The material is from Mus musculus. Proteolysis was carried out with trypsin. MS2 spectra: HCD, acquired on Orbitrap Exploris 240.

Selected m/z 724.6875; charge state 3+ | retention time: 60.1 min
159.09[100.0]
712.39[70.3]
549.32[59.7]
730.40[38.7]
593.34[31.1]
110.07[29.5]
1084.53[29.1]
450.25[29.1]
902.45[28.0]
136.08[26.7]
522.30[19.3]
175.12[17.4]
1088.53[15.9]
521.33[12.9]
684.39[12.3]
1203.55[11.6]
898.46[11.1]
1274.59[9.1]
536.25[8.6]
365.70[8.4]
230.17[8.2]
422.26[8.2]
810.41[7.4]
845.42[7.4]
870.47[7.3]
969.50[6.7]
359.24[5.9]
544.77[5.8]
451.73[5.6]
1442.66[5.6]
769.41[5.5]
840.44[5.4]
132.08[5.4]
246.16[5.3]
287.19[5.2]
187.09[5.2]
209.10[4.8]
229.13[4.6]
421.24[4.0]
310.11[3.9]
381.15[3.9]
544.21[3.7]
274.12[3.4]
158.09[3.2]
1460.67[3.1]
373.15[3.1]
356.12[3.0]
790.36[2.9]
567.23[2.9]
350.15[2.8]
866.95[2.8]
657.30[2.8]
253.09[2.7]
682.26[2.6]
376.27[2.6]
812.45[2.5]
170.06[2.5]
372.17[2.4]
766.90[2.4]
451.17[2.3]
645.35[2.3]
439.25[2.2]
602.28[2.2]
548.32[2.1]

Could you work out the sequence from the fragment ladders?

A neutral mass of 2171.041 Da follows from the precursor at m/z 724.6875 with charge 3+.

y ladder (C-terminus first), start = water + proton (19.018):
y1 175.12: +156.10 = R
y2 246.16: +71.04 = A
y3 359.24: +113.08 = L/I
y4 522.30: +163.06 = Y
y5 593.34: +71.04 = A
y6 730.40: +137.06 = H
y7 845.42: +115.02 = D
y8 902.45: +57.03 = G
y9 1088.53: +186.08 = W
y10 1203.55: +115.02 = D
y11 1274.59: +71.04 = A
y12 1460.67: +186.08 = W
Between the last y ion and the whole peptide (MH+): 711.38 = unidentified residues

We read the b series from the N-terminus, starting from a proton (1.007):
b1 287.19: +286.18 = G with the terminal +229.16
b2 450.25: +163.06 = Y
b3 549.32: +99.07 = V
b4 712.39: +163.07 = Y
b5 898.46: +186.07 = W
b6 969.50: +71.04 = A
b7 1084.53: +115.03 = D
b 1442.66: +358.13 = unidentified residues

The matched peptide is [+229.1629]-GYVYWADWGDHAYIAR, calculated mass 2171.043 Da. Caveat: nothing in these steps tells L from I.

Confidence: 0.99
Labelled peaks: 175.12 is y(1), 246.16 is y(2), 359.24 is y(3), 522.30 is y(4), 593.34 is y(5), 730.40 is y(6), 365.70 is y(6)^2+, 845.42 is y(7), 902.45 is y(8), 451.73 is y(8)^2+, 1088.53 is y(9), 544.77 is y(9)^2+, 1203.55 is y(10), 602.28 is y(10)^2+, 1274.59 is y(11), 1460.67 is y(12), 287.19 is b(1), 450.25 is b(2), 549.32 is b(3), 712.39 is b(4), 898.46 is b(5), 969.50 is b(6), 1084.53 is b(7), 1442.66 is b(10), 790.36 is b(11)^2+, 158.09 is y(1)-NH3, 229.13 is y(2)-NH3, 536.25 is y(9)-NH3^2+, 422.26 is a(2), 521.33 is a(3), 684.39 is a(4), 870.47 is a(5), 209.10 is int. HA, 253.09 is int. DH, 310.11 is int. GDH, 350.15 is int. YW, 372.17 is int. HAY, 373.15 is int. WAD, 381.15 is int. GDHA, 110.07 is Imm-H, 136.08 is Imm-Y, 159.09 is Imm-W, 230.17 is intact tag